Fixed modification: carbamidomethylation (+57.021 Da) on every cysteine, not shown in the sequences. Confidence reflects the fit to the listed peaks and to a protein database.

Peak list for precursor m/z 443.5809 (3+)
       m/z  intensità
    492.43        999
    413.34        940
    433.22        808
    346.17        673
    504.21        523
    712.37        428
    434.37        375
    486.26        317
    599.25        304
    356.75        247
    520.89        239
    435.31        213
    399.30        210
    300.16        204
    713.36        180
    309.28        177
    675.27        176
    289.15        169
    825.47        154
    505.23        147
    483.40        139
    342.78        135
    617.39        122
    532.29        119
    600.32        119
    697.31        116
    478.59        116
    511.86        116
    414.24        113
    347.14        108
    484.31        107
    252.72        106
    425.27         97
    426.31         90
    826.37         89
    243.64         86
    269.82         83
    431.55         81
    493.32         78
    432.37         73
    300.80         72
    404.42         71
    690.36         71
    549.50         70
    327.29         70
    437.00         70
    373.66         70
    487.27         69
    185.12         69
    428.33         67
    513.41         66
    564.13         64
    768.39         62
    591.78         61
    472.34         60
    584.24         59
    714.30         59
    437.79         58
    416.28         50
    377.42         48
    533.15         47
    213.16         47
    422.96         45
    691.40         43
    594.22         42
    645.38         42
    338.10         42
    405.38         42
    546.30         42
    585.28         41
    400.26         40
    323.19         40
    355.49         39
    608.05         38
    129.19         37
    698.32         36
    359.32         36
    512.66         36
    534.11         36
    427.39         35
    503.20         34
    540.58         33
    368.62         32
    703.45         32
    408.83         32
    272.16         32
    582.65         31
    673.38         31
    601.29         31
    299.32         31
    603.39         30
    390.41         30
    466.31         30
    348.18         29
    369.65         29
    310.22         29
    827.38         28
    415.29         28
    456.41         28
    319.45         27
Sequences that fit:
#1 KQGVDALLASGGGR, almost certain
Modifications: none | Formula: C55H97N19O19 | Theoretical neutral mass: 1327.7208 Da | Backbone bonds with an ion: 6 of 13 | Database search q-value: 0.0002 | Source protein: phosphoglycerate mutase (2,3-diphosphoglycerate-independent) (KP509_03G047400, A0A8T2V3S1) | Residues: 194-207 | Precursor neutral mass: 1327.721 Da | Residues the ladder does not order: K1-A6, G12-R14
Annotation: y6++ = 252.72; y3 = 289.15; b6++ or y7-H2O++ = 300.16; y7++ = 309.28; y4 = 346.17; b7++ or y8-H2O++ = 356.75; b8++ = 413.34; y5 = 433.22; b10-H2O++ = 483.40; y6-H2O = 486.26; b10++ = 492.43; y6 = 504.21; y6 M+1 = 505.23; b11-H2O++ = 511.86; b11++ = 520.89; b6 = 599.25; b6 M+1 = 600.32; y7 = 617.39; b7 = 712.37; b7 M+1 = 713.36; b8 = 825.47; b8 M+1 = 826.37

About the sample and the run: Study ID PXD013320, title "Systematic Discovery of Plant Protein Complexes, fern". Source organism: Ceratopteris richardii. Conditions of this sample: run type: fraction series; material: frond extract; extract: native extract, size exclusion chromatography. The sample was digested using trypsin. Instrument = Orbitrap Fusion. MS2 resolution: low (0.5 m/z tolerance).